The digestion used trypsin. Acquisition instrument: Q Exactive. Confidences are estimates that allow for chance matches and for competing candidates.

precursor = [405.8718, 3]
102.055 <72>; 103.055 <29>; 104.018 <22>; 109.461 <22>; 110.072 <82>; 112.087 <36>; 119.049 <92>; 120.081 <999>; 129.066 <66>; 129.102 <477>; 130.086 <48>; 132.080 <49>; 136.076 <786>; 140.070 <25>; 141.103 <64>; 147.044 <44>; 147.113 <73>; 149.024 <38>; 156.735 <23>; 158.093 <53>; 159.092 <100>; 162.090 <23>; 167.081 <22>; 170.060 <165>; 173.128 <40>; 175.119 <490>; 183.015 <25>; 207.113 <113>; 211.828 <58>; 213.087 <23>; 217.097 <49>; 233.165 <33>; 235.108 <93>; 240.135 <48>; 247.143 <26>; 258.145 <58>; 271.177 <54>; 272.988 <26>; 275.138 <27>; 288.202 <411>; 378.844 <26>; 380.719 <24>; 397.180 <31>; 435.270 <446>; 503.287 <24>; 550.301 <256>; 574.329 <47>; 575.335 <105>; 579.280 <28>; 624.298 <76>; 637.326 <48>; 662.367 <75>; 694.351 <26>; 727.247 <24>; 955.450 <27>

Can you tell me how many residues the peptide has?
Its length is 10 residues.

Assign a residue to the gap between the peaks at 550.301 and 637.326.
Observed difference: 87.025. Matching residue: serine (S). Residue mass: 87.032.

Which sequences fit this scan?
* YKETGSDFIR - 0.98

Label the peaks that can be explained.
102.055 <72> [imm E]; 103.055 <29> [?]; 104.018 <22> [?]; 109.461 <22> [?]; 110.072 <82> [?]; 112.087 <36> [imm R-NH3]; 119.049 <92> [?]; 120.081 <999> [imm F]; 129.066 <66> [?]; 129.102 <477> [?]; 130.086 <48> [?]; 132.080 <49> [?]; 136.076 <786> [imm Y]; 140.070 <25> [?]; 141.103 <64> [?]; 147.044 <44> [?]; 147.113 <73> [?]; 149.024 <38> [?]; 156.735 <23> [?]; 158.093 <53> [y1-NH3+]; 159.092 <100> [?]; 162.090 <23> [?]; 167.081 <22> [?]; 170.060 <165> [?]; 173.128 <40> [?]; 175.119 <490> [y1+]; 183.015 <25> [?]; 207.113 <113> [?]; 211.828 <58> [?]; 213.087 <23> [?]; 217.097 <49> [?]; 233.165 <33> [?]; 235.108 <93> [?]; 240.135 <48> [int. KE-H2O]; 247.143 <26> [?]; 258.145 <58> [int. KE]; 271.177 <54> [y2-NH3+]; 272.988 <26> [?]; 275.138 <27> [b2-NH3+]; 288.202 <411> [y2+]; 378.844 <26> [?]; 380.719 <24> [?]; 397.180 <31> [?]; 435.270 <446> [y3+]; 503.287 <24> [?]; 550.301 <256> [y4+]; 574.329 <47> [?]; 575.335 <105> [?]; 579.280 <28> [b5+]; 624.298 <76> [?]; 637.326 <48> [y5+]; 662.367 <75> [?]; 694.351 <26> [y6+]; 727.247 <24> [?]; 955.450 <27> [?]

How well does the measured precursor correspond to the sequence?
+0.3 ppm, based on a calculated m/z of 405.8717.